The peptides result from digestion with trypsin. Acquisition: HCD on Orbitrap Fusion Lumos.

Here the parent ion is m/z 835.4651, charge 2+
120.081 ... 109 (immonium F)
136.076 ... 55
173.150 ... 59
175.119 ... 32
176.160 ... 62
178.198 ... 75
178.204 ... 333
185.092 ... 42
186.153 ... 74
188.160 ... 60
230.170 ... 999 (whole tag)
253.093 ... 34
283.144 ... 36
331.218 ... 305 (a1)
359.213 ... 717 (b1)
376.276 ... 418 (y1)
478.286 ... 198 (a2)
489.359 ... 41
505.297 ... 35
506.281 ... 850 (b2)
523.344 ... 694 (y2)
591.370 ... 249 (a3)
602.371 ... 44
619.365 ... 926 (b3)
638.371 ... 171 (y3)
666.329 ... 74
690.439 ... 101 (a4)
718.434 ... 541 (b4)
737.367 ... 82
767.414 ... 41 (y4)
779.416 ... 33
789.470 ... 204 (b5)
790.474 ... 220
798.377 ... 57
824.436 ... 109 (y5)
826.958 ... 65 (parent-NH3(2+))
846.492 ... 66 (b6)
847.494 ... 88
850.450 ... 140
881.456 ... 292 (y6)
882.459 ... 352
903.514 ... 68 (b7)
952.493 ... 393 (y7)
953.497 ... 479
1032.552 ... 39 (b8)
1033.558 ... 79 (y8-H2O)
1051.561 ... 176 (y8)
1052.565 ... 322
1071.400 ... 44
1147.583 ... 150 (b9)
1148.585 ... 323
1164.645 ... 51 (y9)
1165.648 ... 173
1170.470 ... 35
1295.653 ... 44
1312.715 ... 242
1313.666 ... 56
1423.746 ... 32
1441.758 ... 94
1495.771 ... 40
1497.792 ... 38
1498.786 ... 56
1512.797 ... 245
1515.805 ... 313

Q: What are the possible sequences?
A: [TMT6plex]-EFLVAGGEDFK[TMT6plex]
Posterior probability: 99%
Alternatives: none

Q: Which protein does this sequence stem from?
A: Serine-threonine kinase receptor-associated protein (Strap, Q9Z1Z2), residues 236 to 246.

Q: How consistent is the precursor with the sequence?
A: theoretical_mz=835.4637; error=+1.7 ppm.